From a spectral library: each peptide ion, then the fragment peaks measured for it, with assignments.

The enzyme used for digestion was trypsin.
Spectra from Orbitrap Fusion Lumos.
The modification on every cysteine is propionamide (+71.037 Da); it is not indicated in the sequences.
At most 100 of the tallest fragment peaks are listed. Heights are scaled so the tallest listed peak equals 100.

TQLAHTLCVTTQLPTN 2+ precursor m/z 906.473
331.162 [100] y3+
199.108 [35] int PT
1481.779 [28] b13+
1368.693 [27] b12+
234.109 [20] y2+
1038.541 [19] b9+
765.428 [14] b7+
444.247 [14] y4+
171.113 [13] int PT-CO
939.472 [13] b8+
1350.680 [12] b12-H2O+
933.517 [11]
652.342 [10] b6+
313.151 [10] y3-H2O+
1139.586 [9] b10+
1222.622 [8] b11-H2O+
1121.576 [8] b10-H2O+
747.415 [8] b7-H2O+
178.331 [8]
230.114 [7] b2+
178.311 [7]
1257.664 [7]
551.293 [7] b5+
314.136 [6] y3-NH3+
834.448 [5]
244.093 [5]
1453.783 [5] a13+
602.815 [4]
1464.755 [4] b13-NH3+
1463.773 [4] b13-H2O+
1240.634 [4] b11+
343.197 [4] b3+
570.296 [4] b10++
1204.623 [4]
561.294 [4] b10-H2O++
133.061 [4] y1+
1437.773 [4]
611.820 [3] b11-H2O++
470.241 [3] b8++
216.098 [3] y2-H2O+
1454.767 [3]
467.263 [3]
1340.707 [3] a12+
1324.681 [3]
192.069 [3]
523.301 [3] a5+
634.326 [3] b6-H2O+
185.092 [3] int TT-H2O
1068.547 [2]
741.898 [2] b13++ 13C
1205.597 [2]
611.329 [2]
203.103 [2] int TT
1095.559 [2]
737.427 [2] a7+
955.464 [2]
211.146 [2] int LP
741.397 [2] b13++
911.474 [2] a8+
1241.660 [2]
1010.541 [2] a9+
181.097 [2] int PT-H2O
426.238 [2] y4-H2O+
675.850 [2] b12-H2O++
915.482 [2]
217.082 [2] y2-NH3+
519.773 [2] b9++
409.208 [2]
976.495 [2]
1020.529 [2] b9-H2O+
541.293 [2]
224.041 [2]
505.778 [2]
447.404 [1]
243.299 [1]
147.059 [1]
164.650 [1]
171.100 [1]
147.477 [1]
170.616 [1]
157.950 [1]
222.323 [1]
136.170 [1]
137.034 [1]
Match confidence: confident, 99%